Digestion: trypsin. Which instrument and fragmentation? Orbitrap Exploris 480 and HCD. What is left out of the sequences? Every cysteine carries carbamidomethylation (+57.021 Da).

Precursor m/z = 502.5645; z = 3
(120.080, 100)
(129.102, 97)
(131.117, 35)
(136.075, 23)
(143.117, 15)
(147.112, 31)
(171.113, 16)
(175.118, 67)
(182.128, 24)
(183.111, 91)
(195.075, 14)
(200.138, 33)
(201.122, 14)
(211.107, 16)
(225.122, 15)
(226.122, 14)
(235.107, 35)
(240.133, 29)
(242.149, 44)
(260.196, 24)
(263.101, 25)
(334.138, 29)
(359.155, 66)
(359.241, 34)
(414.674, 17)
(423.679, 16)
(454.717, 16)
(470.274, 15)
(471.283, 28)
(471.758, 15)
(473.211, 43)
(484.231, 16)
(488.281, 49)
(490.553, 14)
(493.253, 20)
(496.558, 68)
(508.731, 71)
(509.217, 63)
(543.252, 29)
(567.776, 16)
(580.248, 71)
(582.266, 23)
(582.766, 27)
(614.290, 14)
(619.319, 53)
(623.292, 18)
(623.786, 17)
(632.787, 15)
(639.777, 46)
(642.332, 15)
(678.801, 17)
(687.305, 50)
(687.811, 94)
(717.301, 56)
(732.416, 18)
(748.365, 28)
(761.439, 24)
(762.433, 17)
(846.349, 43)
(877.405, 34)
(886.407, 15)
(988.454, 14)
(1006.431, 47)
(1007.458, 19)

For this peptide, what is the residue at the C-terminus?
Arginine (R)

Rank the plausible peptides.
- QVDFAVEHASCSR (confidence 99%)

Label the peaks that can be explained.
175.12 -> y1, 509.22 -> y4, 580.25 -> y5, 717.30 -> y6, 359.16 -> y6^2, 846.35 -> y7, 423.68 -> y7^2, 473.21 -> y8^2, 508.73 -> y9^2, 582.27 -> y10^2, 639.78 -> y11^2, 414.67 -> y7-18^2, 211.11 -> b2-17, 543.25 -> b5-18, 642.33 -> b6-18, 454.72 -> b8-18^2, 200.14 -> a2, 496.56 -> prec-18^3, 334.14 -> int(DFA), 120.08 -> immonium F, 582.77 -> y10^2 M+1

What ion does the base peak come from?
The ion immonium F accounts for m/z 120.080: the immonium ion of phenylalanine.

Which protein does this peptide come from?
FHA domain-containing protein (sut-6, O61817), residues 53 to 65.